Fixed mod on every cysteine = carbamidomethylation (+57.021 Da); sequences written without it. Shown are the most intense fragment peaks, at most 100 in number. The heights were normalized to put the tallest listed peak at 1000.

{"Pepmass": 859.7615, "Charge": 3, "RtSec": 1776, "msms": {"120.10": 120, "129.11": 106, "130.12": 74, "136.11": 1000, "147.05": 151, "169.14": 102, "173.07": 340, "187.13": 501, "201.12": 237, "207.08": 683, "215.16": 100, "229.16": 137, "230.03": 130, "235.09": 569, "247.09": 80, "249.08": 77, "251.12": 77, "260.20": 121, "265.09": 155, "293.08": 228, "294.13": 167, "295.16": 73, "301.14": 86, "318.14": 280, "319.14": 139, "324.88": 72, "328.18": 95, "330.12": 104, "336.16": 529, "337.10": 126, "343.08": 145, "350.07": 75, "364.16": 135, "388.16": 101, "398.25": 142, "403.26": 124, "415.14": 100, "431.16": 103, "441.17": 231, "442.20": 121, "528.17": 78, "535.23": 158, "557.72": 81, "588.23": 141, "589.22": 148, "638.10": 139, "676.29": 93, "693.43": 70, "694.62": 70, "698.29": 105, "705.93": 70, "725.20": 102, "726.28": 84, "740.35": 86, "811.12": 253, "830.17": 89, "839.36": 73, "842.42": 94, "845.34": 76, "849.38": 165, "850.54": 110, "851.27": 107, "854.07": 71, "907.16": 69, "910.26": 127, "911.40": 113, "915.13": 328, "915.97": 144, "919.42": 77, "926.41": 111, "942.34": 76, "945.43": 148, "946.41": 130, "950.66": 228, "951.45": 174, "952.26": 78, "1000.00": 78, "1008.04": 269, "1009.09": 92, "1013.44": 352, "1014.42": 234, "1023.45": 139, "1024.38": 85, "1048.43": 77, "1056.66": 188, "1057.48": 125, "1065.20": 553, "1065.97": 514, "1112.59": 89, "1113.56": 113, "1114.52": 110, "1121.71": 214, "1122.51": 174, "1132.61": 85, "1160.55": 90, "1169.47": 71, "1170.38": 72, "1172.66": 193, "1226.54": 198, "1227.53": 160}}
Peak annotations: 147.05 y1+, 441.17 y3+, 588.23 y4+, 725.20 y5+, 839.36 y6+, 910.26 y7+, 1023.45 y8+, 1160.55 y9+, 694.62 y11++, 915.13 y15++, 950.66 y16++, 1065.20 y18++, 1121.71 y19++, 235.09 b2+, 336.16 b3+, 129.11 y1-H2O+, 318.14 b3-H2O+, 431.16 b4-H2O+, 845.34 b8-H2O+, 942.34 b9-H2O+, 207.08 a2+, 854.07 parent-H2O+++, 120.10 immonium F, 136.11 immonium Y, 1024.38 y8+ M+1
Candidate: AYTIDNANPMVLNHLANHFFFK (near certain, 99%)
Chemical formula: C120H173N31O31S | Bond coverage: 14 of 21 | Neutral mass: 2576.263 Da | Stretches of unproven order: A1-Y2, D5-N6, N8-V11, L12-N13

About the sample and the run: The study's record names Drosophila melanogaster and Homo sapiens. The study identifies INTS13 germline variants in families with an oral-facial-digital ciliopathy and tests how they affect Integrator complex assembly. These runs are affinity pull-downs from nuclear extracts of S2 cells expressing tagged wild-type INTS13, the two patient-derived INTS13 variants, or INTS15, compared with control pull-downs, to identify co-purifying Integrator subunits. Proteolytic enzyme: trypsin. The measurements were made on Orbitrap Fusion. Low-resolution MS/MS; allow 0.5 m/z on fragment masses.